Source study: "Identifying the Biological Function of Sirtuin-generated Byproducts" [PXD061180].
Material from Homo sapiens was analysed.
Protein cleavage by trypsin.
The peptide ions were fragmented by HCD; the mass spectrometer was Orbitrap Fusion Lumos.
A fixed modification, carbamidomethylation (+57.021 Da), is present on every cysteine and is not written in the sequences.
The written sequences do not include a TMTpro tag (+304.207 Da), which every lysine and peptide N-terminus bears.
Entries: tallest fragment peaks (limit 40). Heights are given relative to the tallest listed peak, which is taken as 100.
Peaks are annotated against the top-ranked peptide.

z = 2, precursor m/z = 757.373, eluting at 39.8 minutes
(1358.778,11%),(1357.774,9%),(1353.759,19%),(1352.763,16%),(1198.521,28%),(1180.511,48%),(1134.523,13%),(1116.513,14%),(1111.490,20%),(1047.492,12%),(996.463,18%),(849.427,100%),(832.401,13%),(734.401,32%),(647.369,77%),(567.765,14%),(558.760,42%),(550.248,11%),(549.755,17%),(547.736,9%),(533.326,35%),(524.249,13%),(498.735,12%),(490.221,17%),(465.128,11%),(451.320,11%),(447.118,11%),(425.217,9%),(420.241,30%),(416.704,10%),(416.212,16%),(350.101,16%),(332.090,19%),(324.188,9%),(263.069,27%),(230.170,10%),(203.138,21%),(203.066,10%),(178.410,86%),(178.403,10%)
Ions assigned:
* 203.14 = y2 +LA
* 420.24 = b1 +D
* 533.33 = b2 +L
* 647.37 = b3 +N
* 734.40 = b4 +S
* 849.43 = b5 +D
* 996.46 = b6 +M[Oxidation]
* 1111.49 = b7 +D
* 1198.52 = b8 +S
* 832.40 = b5-NH3
* 1047.49 = b7-CH4SO
* 1134.52 = b8-CH4SO
* 1180.51 = b8-H2O
* 203.07 = internal SD
* 263.07 = internal DM[Oxidation]
* 332.09 = internal SDM[Oxidation]-H2O
* 350.10 = internal SDM[Oxidation]
* 465.13 = internal SDM[Oxidation]D
Candidate sequences:
1. DLNSDM[Oxidation]DSILA | 0.99
Chemical formula: C56[13C]7H105N13[15N]2O25S | Calculated mass: 1512.7302 Da | Explained intensity: 58% | Organism: Homo sapiens | Neutral mass: 1512.731 Da | Order not fixed by the main ion series: L10-A11